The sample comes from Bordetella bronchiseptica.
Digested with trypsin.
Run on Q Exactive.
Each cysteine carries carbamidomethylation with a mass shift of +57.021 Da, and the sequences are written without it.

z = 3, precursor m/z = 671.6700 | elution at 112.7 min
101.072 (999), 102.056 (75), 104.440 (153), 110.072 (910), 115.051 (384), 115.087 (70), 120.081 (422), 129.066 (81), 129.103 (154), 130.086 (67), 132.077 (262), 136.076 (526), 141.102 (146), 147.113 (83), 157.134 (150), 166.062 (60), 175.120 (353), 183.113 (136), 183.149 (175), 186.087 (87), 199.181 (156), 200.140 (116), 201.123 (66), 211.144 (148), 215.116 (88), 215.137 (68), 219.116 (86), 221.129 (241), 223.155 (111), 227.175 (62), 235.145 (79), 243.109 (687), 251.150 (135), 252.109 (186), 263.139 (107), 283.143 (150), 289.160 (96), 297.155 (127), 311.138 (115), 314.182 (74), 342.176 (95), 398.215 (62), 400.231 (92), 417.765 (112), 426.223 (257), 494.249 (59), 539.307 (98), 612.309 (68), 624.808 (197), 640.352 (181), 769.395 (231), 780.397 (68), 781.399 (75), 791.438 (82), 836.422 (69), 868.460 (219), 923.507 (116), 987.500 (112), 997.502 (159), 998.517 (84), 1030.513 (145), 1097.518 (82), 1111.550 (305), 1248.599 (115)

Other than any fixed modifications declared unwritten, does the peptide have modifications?
No, none.

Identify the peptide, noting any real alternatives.
GGQVYFLHNEVETIHNR (very high, 99%)

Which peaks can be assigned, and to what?
- imm(Q), 101.072
- imm(E), 102.056
- imm(H), 110.072
- b2, 115.051
- imm(F), 120.081
- imm(Y), 136.076
- y1, 175.120
- internal GQ, 186.087
- a3, 215.116
- internal TI, 215.137
- internal LH-CO, 223.155
- internal VY-CO, 235.145
- b3, 243.109
- internal LH, 251.150
- internal HN, 252.109
- internal VY, 263.139
- internal YF-CO, 283.143
- y2, 289.160
- internal YF, 311.138
- a4, 314.182
- b4, 342.176
- y3, 426.223
- y4, 539.307
- y10^2, 624.808
- y5, 640.352
- y6, 769.395
- y13^2, 836.422
- y7, 868.460
- y8, 997.502
- y9, 1111.550
- y10, 1248.599

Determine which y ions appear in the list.
y1, y2, y3, y4, y5, y6, y7, y8, y9, y10 and y13.